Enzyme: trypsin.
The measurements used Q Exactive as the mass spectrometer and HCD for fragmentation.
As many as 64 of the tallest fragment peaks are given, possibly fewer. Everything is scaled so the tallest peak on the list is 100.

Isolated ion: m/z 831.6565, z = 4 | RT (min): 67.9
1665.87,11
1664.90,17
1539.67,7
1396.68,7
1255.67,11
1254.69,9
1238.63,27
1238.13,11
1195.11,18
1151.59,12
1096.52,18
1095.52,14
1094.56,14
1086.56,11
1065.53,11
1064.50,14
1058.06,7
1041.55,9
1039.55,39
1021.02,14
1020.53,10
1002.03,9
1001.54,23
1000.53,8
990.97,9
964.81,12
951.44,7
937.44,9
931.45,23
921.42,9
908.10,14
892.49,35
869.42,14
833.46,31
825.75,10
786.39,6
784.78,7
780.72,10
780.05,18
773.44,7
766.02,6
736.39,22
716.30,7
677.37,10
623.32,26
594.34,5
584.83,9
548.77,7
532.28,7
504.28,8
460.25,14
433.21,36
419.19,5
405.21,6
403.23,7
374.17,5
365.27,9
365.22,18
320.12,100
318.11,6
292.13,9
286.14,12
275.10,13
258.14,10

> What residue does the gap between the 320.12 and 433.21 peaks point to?
The difference is 113.09, which corresponds to leucine or isoleucine (L/I), residue mass 113.08.

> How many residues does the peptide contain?
31 residues long.

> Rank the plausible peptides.
N[+0.9840]GFLVADMSSNFC[+57.0215]SKPVDVSKFGVIYGGAQK
Match probability: 0.95

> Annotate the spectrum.
258.14 (y2-NH3), 286.14 (VAD internal), 292.13 (a3), 318.11 (ADM internal), 320.12 (b3), 403.23 (y4), 405.21 (a4), 433.21 (b4), 460.25 (y5), 504.28 (a5), 532.28 (b5), 623.32 (y6), 677.37 (y13²⁺), 736.39 (y7), 825.75 (y23³⁺), 869.42 (y24³⁺), 892.49 (y9), 931.45 (y26³⁺), 1020.53 (y19²⁺), 1039.55 (y10), 1238.13 (y23²⁺), 1238.63 (y23²⁺ M+1), 1254.69 (y12), 1396.68 (y26²⁺), 1664.90 (y16)